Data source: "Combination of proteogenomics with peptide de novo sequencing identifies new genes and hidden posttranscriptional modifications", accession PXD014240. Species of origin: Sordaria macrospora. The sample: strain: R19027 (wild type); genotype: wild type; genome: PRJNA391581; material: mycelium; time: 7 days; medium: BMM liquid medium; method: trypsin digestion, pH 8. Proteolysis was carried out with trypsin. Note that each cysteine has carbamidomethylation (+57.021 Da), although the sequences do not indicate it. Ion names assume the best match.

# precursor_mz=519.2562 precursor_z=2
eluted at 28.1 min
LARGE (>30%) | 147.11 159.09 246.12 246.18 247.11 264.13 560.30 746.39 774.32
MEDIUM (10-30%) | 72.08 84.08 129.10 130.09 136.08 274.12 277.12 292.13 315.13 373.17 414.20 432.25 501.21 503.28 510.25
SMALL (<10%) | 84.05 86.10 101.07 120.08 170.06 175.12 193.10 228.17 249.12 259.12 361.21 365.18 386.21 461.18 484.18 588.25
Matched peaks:
* 147.11 = y1
* 246.18 = y2
* 361.21 = y3
* 432.25 = y4
* 503.28 = y5
* 560.30 = y6
* 746.39 = y7
* 292.13 = b2
* 129.10 = y1-H2O
* 130.09 = y1-NH3
* 228.17 = y2-H2O
* 365.18 = y7-NH3(2+)
* 274.12 = b2-H2O
* 461.18 = b3-NH3
* 588.25 = b5-H2O
* 774.32 = b7-H2O
* 101.07 = a1
* 264.13 = a2
* 510.25 = precursor-H2O(2+)
* 315.13 = int(GAAD)
* 72.08 = immonium V
* 84.05 = immonium Q-NH3
* 84.08 = immonium K-NH3
* 136.08 = immonium Y
* 159.09 = immonium W
Peptide call: QYWGAADVK
Conf.: firm
Other contenders: nothing close
Error: +0.1 ppm | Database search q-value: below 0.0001 | From protein: BTB domain-containing protein (SMACR_09026, A0A8S9A1X6) | Organism: Sordaria macrospora | Residues whose order the peaks leave open: Q1-Y2